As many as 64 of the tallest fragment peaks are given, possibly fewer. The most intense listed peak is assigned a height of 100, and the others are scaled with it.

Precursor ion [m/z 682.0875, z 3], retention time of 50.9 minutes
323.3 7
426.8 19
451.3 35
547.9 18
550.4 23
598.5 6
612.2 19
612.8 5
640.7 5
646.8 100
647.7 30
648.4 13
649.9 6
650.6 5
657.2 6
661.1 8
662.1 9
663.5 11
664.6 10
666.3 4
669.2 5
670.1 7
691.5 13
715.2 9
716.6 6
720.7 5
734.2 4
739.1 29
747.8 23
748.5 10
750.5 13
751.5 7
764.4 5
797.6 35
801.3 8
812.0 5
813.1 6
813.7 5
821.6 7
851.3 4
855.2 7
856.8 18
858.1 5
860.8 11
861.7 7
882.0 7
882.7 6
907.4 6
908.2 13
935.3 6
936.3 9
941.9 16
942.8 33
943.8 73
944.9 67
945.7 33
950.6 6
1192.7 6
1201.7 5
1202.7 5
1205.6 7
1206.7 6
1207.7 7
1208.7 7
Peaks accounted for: 451.3 [y1+ +K(+304.21)], 550.4 [y2+ +V], 663.5 [y3+ +L], 750.5 [y4+ +S], 821.6 [y5+ +A], 950.6 [y6+ +E], 1192.7 [y8+ +IE], 426.8 [b2++ +(+304.21)-K(+304.21)D], 547.9 [b4++ +IE], 612.2 [b5++ +E], 648.4 [b6++ +A], 691.5 [b7++ +S], 747.8 [b8++ +L], 797.6 [b9++ +V], 739.1 [b8-H2O++], 751.5 [y4+ isotope]
Rank 1: (+304.21)-K(+304.21)DIEEASLVK(+304.21)
Est. probability: 99%
Modifications: a TMTpro tag on the N-terminus, a TMTpro tag on K1 and a TMTpro tag on K10
Formula: C73[13C]21H161N15[15N]6O27
Calculated mass: 2043.2397 Da
Mass error: +0.5 ppm
Bond coverage: 7 of 9
Organism: Homo sapiens
Precursor neutral mass: 2043.241 Da
Order taken from the database: K1-D2, I3-E4

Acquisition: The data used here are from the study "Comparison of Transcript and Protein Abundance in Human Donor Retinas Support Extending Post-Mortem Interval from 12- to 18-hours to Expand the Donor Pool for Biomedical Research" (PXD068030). Taxonomy: Homo sapiens. Conditions of this sample: material: retina (macular punch inferior to fovea); mixed in multiplex: post-mortem interval 12 h and 18 h, 7 donors; fraction: high pH fraction 27% acetonitrile. For digestion, trypsin was used. Fragment spectra were generated by CID and measured on Orbitrap Eclipse. Fragment m/z values are accurate only to about 0.5.